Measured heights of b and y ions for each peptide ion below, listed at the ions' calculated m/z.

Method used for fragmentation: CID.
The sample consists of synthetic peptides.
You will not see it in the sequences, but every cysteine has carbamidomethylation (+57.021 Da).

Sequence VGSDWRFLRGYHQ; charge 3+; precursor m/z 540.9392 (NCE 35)
1337.675: 1 <b11>
1174.612: 1 <b10>
1117.590: 1 <b9>
1076.575: 1 <y8>
961.489: 1 <b8>
920.474: 1 <y7>
848.405: 1 <b7>
773.405: 1 <y6>
761.371: 26 <y12 2+>
737.871: 100 <b12 2+>
732.860: 7 <y11 2+>
701.337: 1 <b6>
689.344: 4 <y10 2+>
669.341: 8 <b11 2+>
660.321: 2 <y5>
631.831: 26 <y9 2+>
587.809: 1 <b10 2+>
559.299: 10 <b9 2+>
545.235: 3 <b5>
538.791: 1 <y8 2+>
504.220: 2 <y4>
460.741: 1 <y7 2+>
447.199: 1 <y3>
424.706: 1 <b7 2+>
387.206: 1 <y6 2+>
359.156: 6 <b4>
351.172: 1 <b6 2+>
330.664: 1 <y5 2+>
284.135: 1 <y2>
244.129: 5 <b3>
224.103: 1 <y3 2+>
157.097: 1 <b2>

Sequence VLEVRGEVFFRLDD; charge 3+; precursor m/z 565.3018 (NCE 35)
1097.526: 1 <y9>
1029.573: 1 <b9>
911.462: 2 <y7>
882.504: 5 <b8>
812.394: 8 <y6>
797.915: 13 <y13 2+>
783.436: 4 <b7>
780.930: 6 <b13 2+>
741.373: 100 <y12 2+>
723.417: 5 <b12 2+>
676.852: 14 <y11 2+>
665.325: 7 <y5>
654.393: 1 <b6>
627.317: 2 <y10 2+>
597.372: 2 <b5>
588.824: 1 <b10 2+>
549.267: 10 <y9 2+>
520.756: 8 <y8 2+>
518.257: 4 <y4>
515.290: 18 <b9 2+>
456.235: 3 <y7 2+>
441.756: 12 <b8 2+>
406.701: 8 <y6 2+>
392.222: 3 <b7 2+>
362.156: 1 <y3>
342.202: 1 <b3>
333.166: 1 <y5 2+>
299.190: 1 <b5 2+>
249.072: 1 <y2>
213.160: 6 <b2>

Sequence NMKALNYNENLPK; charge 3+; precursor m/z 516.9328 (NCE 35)
1305.626: 1 <b11>
1192.542: 1 <b10>
1175.605: 2 <y10>
1078.499: 1 <b9>
991.484: 1 <y8>
949.456: 1 <b8>
877.441: 17 <y7>
835.413: 9 <b7>
717.874: 15 <y12 2+>
714.378: 61 <y6>
701.843: 6 <b12 2+>
672.350: 35 <b6>
653.316: 93 <b11 2+>
652.354: 100 <y11 2+>
600.335: 46 <y5>
596.774: 14 <b10 2+>
588.306: 15 <y10 2+>
558.307: 20 <b5>
552.788: 2 <y9 2+>
539.753: 13 <b9 2+>
496.246: 29 <y8 2+>
475.232: 22 <b8 2+>
471.293: 28 <y4>
445.223: 3 <b4>
439.224: 42 <y7 2+>
418.210: 23 <b7 2+>
374.186: 4 <b3>
357.693: 20 <y6 2+>
357.250: 20 <y3>
336.679: 15 <b6 2+>
300.671: 2 <y5 2+>
279.657: 1 <b5 2+>
246.091: 19 <b2>
244.166: 51 <y2>
236.150: 1 <y4 2+>
223.115: 1 <b4 2+>
187.596: 1 <b3 2+>
179.128: 1 <y3 2+>
147.113: 1 <y1>